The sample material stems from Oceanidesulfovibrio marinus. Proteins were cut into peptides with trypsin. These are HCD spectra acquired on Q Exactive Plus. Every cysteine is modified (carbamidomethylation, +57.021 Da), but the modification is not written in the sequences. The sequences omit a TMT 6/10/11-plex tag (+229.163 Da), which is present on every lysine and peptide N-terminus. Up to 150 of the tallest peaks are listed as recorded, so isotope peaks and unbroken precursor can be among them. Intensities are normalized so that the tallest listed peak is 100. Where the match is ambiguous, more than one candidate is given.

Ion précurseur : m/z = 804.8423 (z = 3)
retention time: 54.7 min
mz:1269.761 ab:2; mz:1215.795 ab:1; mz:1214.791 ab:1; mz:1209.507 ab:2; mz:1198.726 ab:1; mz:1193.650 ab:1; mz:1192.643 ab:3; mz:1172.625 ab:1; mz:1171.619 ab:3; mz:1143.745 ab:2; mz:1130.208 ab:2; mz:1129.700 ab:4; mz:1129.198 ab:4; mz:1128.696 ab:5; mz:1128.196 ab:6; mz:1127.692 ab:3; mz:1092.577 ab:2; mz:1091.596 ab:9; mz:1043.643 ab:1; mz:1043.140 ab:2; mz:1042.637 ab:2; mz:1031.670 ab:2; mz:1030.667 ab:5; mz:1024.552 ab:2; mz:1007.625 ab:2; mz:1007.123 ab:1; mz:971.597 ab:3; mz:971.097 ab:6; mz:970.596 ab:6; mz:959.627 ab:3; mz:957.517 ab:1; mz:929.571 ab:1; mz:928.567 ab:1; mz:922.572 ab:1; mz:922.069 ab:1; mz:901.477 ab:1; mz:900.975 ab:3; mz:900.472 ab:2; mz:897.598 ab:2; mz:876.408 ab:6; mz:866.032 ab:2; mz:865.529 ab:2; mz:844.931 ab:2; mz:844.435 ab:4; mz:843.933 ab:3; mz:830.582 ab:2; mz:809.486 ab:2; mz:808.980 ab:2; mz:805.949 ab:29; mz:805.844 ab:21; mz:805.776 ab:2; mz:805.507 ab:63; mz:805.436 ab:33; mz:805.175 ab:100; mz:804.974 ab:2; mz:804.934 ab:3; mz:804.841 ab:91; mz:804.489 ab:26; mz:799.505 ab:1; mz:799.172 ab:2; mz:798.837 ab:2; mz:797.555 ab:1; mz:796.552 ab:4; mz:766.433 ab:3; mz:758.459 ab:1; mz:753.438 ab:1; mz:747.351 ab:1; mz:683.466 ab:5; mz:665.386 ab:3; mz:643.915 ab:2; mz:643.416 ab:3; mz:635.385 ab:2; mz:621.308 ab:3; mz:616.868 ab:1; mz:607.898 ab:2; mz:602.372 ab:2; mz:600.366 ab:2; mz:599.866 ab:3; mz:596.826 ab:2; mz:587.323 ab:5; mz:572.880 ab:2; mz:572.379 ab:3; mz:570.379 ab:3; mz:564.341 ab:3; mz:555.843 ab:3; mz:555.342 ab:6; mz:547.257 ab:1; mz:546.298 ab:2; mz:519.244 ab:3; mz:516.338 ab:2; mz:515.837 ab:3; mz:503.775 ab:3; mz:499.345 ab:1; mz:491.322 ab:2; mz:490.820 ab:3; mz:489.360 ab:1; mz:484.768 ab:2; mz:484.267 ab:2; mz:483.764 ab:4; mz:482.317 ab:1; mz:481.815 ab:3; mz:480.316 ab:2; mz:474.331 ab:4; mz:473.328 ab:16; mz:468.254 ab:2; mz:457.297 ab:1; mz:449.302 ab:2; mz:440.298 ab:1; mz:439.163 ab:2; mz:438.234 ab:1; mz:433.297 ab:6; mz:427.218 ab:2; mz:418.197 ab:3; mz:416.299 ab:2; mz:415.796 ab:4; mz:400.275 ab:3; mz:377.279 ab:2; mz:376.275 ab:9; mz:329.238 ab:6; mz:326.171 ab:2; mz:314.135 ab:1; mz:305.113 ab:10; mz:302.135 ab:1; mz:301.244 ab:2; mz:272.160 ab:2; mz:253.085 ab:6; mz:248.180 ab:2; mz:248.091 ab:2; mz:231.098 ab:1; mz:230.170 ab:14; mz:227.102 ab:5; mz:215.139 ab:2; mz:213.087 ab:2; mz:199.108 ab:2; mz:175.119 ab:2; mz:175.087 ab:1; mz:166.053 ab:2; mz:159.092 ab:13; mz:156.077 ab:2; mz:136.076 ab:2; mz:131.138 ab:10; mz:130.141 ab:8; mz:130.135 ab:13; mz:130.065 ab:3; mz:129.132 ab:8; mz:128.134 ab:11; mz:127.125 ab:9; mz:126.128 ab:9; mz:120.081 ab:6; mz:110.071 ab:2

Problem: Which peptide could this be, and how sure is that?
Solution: {"VAGLLLTTEAAIAEKPK": "99%"}

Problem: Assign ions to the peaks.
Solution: tag reporter (126.128), tag reporter (127.125), tag reporter (128.134), tag reporter (129.132), tag reporter (130.135), tag reporter (130.141), tag reporter (131.138), whole tag (230.170), a1 (301.244), int TEA (302.135), b1 (329.238), y1 (376.275), y1+i (377.279), b2 (400.275), y3(2+) (415.796), y3(2+)+i (416.299), b3 (457.297), y2 (473.328), y2+i (474.331), y4(2+) (480.316), y5(2+) (515.837), y5(2+)+i (516.338), b4 (570.379), y6(2+) (572.379), y6(2+)+i (572.880), y7(2+) (607.898), y8(2+) (643.416), y8(2+)+i (643.915), b5 (683.466), y10(2+) (758.459), b6 (796.552), b6+i (797.555), precursor-H2O(3+) (798.837), precursor-H2O(3+)+i (799.172), precursor-H2O(3+)+2i (799.505), precursor(3+) (804.841), precursor(3+)+i (805.175), precursor(3+)+2i (805.507), precursor(3+)+3i (805.844), y11(2+) (808.980), y11(2+)+i (809.486), y3 (830.582), y12(2+) (865.529), y12(2+)+i (866.032), b7 (897.598), y13(2+) (922.069), y13(2+)+i (922.572), y4 (959.627), b15(2+) (970.596), b15(2+)+i (971.097), b15(2+)+2i (971.597), y15(2+) (1007.123), y15(2+)+i (1007.625), y5 (1030.667), y5+i (1031.670), y16(2+) (1042.637), y16(2+)+i (1043.140), y16(2+)+2i (1043.643), b9 (1127.692), y6 (1143.745), b10 (1198.726), y7 (1214.791), y7+i (1215.795), b11 (1269.761)

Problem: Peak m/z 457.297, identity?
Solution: The ion b3 accounts for m/z 457.297: the first 3 residues (VAG), charge 1+.

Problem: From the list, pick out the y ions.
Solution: y1, y2, y3, y4, y5, y6, y7, y8, y10, y11, y12, y13, y15 and y16.